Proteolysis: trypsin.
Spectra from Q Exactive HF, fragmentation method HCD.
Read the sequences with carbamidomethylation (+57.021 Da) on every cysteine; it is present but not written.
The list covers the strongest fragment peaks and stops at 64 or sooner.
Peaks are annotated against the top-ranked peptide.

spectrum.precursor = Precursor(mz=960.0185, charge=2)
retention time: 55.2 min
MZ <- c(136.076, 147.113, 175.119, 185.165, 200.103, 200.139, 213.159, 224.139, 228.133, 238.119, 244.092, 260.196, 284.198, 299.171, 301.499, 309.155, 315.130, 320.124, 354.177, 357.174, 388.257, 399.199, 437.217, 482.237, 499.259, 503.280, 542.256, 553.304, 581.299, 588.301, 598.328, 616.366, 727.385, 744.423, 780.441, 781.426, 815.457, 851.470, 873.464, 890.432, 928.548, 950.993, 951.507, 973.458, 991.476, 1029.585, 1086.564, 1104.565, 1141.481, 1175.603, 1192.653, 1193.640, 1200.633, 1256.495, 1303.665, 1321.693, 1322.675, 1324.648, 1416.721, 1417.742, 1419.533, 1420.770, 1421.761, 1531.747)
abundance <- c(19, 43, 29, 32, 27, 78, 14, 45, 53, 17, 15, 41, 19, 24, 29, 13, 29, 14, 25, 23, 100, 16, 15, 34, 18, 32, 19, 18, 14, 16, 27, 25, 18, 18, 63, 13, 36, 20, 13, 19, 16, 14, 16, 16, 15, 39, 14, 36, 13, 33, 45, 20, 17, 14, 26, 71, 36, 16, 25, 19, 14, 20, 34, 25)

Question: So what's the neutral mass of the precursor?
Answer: 1918.022 Da, found by subtracting 1.00728 from the m/z and multiplying the difference by 2.

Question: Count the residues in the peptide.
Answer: 18 residues in total.

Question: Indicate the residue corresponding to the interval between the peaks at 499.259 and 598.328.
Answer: The match is valine (V): gap 99.069, residue mass 99.068.

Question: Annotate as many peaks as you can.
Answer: [(147.11, "y1"), (260.20, "y2"), (388.26, "y4"), (503.28, "y5"), (616.37, "y6"), (744.42, "y7"), (815.46, "y8"), (928.55, "y9"), (1029.59, "y10"), (1192.65, "y11"), (1321.69, "y12"), (1420.77, "y13"), (200.14, "b2"), (499.26, "b5"), (598.33, "b6"), (727.39, "b7"), (890.43, "b8"), (991.48, "b9"), (1104.57, "b10"), (1175.60, "b11"), (588.30, "b11²⁺"), (1303.67, "b12"), (1416.72, "b13"), (1531.75, "b14"), (354.18, "b4-NH3"), (482.24, "b5-NH3"), (581.30, "b6-NH3"), (973.46, "b9-H2O"), (1086.56, "b10-H2O"), (950.99, "parent-H2O²⁺"), (951.51, "parent-NH3²⁺"), (200.10, "internal-AQ"), (228.13, "internal-QV"), (244.09, "internal-DGA"), (357.17, "internal-QVE"), (399.20, "internal-GNQV"), (136.08, "imm(Y)"), (1421.76, "y13 isotope")]

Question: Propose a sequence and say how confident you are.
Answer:
#1 KAGNQVEYTLAQLDGALK	99%

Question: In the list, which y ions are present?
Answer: y1, y2, y4, y5, y6, y7, y8, y9, y10, y11, y12 and y13.

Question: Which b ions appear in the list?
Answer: b2, b5, b6, b7, b8, b9, b10, b11, b12, b13 and b14.